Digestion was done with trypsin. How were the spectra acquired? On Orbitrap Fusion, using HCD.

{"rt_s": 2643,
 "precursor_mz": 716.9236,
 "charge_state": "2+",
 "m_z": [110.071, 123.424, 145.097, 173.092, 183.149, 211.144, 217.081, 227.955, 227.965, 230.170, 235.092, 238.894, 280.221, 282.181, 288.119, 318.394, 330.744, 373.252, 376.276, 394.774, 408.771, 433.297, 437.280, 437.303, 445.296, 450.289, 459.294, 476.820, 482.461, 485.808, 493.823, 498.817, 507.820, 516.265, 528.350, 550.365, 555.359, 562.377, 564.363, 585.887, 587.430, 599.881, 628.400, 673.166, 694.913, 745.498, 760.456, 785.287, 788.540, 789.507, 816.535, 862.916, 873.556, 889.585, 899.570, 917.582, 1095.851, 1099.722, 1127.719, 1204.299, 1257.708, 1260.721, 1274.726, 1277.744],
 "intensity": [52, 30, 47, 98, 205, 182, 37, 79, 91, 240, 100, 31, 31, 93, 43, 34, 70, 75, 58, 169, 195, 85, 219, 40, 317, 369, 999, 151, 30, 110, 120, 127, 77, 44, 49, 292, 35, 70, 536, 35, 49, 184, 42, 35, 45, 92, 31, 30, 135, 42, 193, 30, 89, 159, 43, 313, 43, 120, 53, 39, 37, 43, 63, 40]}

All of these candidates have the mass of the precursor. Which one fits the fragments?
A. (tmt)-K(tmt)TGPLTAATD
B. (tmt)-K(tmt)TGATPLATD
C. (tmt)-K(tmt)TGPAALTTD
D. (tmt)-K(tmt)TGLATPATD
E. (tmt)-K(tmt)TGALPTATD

B, which is (tmt)-K(tmt)TGATPLATD. b and y ions that find a matching peak: 6 for A, 11 for B, 4 for C, 6 for D and 7 for E.

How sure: near certain
Assignments: internal-AT-CO 145.097; internal-AT 173.092; internal-PL-CO 183.149; internal-PL 211.144; y2-H2O 217.081; tag ion 230.170; y2 235.092; internal-PLA 282.181; y3-H2O 288.119; b5-H2O^2 450.289; b5^2 459.294; b6-H2O^2 498.817; b6^2 507.820; y5 516.265; b7-H2O^2 555.359; b7^2 564.363; b1 587.430; b8^2 599.881; b3 745.498; a4 788.540; b4 816.535; a5 889.585; b5-H2O 899.570; b5 917.582; a7 1099.722; b7 1127.719